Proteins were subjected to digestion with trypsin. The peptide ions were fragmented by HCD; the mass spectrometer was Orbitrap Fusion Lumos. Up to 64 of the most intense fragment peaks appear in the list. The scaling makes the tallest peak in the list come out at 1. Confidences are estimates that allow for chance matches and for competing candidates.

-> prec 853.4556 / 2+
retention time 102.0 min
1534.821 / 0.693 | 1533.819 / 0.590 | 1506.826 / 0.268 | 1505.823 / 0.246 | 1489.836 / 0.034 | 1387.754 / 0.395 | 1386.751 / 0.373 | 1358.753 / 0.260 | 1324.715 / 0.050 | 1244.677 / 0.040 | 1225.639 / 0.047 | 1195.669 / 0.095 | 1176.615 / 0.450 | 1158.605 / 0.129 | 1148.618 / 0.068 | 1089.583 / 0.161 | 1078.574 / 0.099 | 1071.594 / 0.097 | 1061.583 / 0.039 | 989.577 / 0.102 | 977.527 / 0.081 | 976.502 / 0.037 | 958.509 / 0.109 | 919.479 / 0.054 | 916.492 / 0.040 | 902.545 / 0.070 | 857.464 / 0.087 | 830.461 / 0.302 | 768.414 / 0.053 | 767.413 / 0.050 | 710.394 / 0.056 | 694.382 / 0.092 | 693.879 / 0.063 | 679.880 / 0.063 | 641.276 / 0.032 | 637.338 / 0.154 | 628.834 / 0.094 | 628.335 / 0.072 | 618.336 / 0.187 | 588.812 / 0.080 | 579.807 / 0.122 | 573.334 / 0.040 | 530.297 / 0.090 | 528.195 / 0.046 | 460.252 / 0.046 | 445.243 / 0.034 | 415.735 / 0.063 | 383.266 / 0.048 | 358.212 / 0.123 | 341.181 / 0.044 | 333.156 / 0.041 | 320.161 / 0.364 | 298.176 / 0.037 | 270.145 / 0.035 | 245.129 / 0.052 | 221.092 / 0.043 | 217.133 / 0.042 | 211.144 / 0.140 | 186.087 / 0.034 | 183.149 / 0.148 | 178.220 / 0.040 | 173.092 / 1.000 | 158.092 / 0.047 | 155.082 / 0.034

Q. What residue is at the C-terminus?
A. G, glycine.

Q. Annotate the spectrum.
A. 155.082 y2-H2O | 173.092 y2 | 183.149 PI-CO internal | 211.144 PI internal | 217.133 FP-CO internal | 221.092 b2 | 245.129 FP internal | 298.176 LSP internal | 320.161 b3 | 358.212 PIF internal | 445.243 SPIF internal | 530.297 y5 | 579.807 b12-H2O 2+ | 588.812 b12 2+ | 618.336 b6 | 628.335 b13-H2O 2+ | 628.834 b13-H2O 2+ isotope | 637.338 b13 2+ | 693.879 b14 2+ | 694.382 b14 2+ isotope | 767.413 b15 2+ | 916.492 y9-H2O | 919.479 b9 | 976.502 b10 | 1061.583 a11 | 1089.583 b11 | 1148.618 a12 | 1158.605 b12-H2O | 1176.615 b12 | 1244.677 y12 | 1358.753 a14 | 1386.751 b14 | 1387.754 b14 isotope | 1505.823 a15 | 1506.826 a15 isotope | 1533.819 b15 | 1534.821 b15 isotope

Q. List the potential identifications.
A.
- YGVAARPGFGLSPIFPG, probability 99%

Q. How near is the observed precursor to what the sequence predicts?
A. The error is -1.2 ppm, given a calculated m/z of 853.4567.

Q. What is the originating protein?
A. Isoform 5 of Elastin (ELN, P15502-5), residues 682 to 698; it is shared, with other genes numbering 3.